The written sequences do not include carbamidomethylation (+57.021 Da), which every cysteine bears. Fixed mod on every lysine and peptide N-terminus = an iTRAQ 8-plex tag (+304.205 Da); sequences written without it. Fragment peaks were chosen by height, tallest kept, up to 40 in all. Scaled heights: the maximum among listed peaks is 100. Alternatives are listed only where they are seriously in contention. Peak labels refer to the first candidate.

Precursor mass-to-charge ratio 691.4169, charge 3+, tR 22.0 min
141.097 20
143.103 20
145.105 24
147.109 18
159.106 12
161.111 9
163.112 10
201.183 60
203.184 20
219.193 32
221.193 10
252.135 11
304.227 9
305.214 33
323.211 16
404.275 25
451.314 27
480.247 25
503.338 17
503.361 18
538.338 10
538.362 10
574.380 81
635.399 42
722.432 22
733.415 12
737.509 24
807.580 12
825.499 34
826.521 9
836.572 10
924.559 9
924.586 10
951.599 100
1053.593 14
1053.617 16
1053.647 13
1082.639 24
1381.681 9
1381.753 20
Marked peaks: y1 +K 451.314, y2 +S 538.338, y3 +P 635.399, y4 +S 722.432, b1 +V 404.275, b2 +V 503.338, b3 +A 574.380, b6 +PPG 825.499, b7 +V 924.586, b8 +E 1053.617
Best match: VVAPPGVEVVVSPSK
Reliability: 99%
Mods: only the fixed ones | Precursor mass error: -10.3 ppm | Backbone bonds with an ion: 10 of 14 | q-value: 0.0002 | Neutral mass: 2071.229 Da | Order not shown by the fragments: P4-G6

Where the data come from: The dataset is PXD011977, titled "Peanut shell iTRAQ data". Sample: Arachis hypogaea. Proteolysis: trypsin. The instrument used was TripleTOF 5600.